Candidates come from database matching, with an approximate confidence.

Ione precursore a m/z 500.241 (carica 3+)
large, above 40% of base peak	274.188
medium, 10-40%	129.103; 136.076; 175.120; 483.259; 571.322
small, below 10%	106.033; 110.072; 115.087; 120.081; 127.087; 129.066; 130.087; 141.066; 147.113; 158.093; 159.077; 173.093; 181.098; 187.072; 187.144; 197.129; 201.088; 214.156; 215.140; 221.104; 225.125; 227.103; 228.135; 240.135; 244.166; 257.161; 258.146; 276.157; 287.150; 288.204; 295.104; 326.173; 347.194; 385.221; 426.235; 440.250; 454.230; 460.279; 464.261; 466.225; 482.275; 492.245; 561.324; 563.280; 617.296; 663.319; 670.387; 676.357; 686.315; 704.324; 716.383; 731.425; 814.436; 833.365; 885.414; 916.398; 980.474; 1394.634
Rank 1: [Carbamidomethyl]-EGMLAYSETIAEK
Probability correct: 30%
Not ruled out: EGMLAYSE[Carbamidomethyl]TIAEK (5%); something else (65%)
Too few site-determining ions to place the modification firmly.
Neutral mass: 1497.701 Da
Fragment assignments (top candidate): 129.103 [y1-H2O]; 130.087 [y1-NH3]; 136.076 [imm Y]; 147.113 [y1]; 159.077 [a1]; 187.072 [b1]; 258.146 [y2-H2O]; 276.157 [y2]; 347.194 [y3]; 460.279 [y4]; 561.324 [y5]

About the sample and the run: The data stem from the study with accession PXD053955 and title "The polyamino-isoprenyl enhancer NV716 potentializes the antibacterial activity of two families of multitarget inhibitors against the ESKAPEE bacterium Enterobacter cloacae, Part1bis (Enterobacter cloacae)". Sample from Enterobacter cloacae. Experimental condition: strain: ATCC 23355; material: cell lysate; extract: streptavidin enrichment of click-labelled proteins. The protease used was trypsin. Instrument of acquisition: Q Exactive Plus. Fragment peaks have been charge-reduced to 1+ wherever their charge could be determined.